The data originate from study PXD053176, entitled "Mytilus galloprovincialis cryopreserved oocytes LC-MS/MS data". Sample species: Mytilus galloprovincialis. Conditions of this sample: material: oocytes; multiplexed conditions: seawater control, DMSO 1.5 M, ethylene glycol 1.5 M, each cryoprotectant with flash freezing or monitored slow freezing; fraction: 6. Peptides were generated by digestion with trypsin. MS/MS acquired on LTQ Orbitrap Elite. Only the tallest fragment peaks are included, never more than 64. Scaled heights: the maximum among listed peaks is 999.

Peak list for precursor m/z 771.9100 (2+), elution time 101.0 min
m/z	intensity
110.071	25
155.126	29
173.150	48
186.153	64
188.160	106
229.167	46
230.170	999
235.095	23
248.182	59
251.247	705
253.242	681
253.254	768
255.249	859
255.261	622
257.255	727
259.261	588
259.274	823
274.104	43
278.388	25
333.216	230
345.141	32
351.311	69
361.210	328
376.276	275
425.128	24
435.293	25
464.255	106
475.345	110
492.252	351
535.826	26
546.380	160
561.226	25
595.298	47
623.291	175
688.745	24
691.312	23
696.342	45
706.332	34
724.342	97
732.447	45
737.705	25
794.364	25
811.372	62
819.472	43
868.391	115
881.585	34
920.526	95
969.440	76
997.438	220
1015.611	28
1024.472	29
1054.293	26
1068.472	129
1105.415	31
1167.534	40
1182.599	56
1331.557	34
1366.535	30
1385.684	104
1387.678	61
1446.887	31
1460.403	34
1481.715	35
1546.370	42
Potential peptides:
#1 (+229.16)-MMMTSGEAVK(+229.16) (very strong, 99%)
Mods: a TMT 6/10/11-plex tag on the N-terminus and a TMT 6/10/11-plex tag on K10 | Molecular formula: C59[13C]8H117N13[15N]2O19S3 | Mass error: +2.1 ppm | Protein's organism: Mytilus galloprovincialis | Observed mass: 1541.805 Da
Matched peaks: {"cleaved tag": 230.170, "b2": 492.252, "b1": 361.210, "y1": 376.276, "a1": 333.216, "b7": 997.438, "b3": 623.291, "y3": 546.380, "b8": 1068.472, "b6": 868.391, "y2": 475.345, "a2": 464.255, "b4": 724.342, "y7": 920.526, "a7": 969.440, "b5": 811.372, "y9": 1182.599, "a3": 595.298, "a4": 696.342, "y5": 732.447, "int(SGE)": 274.104, "y6": 819.472, "b9": 1167.534, "b4-H2O": 706.332, "int(SGEA)": 345.141}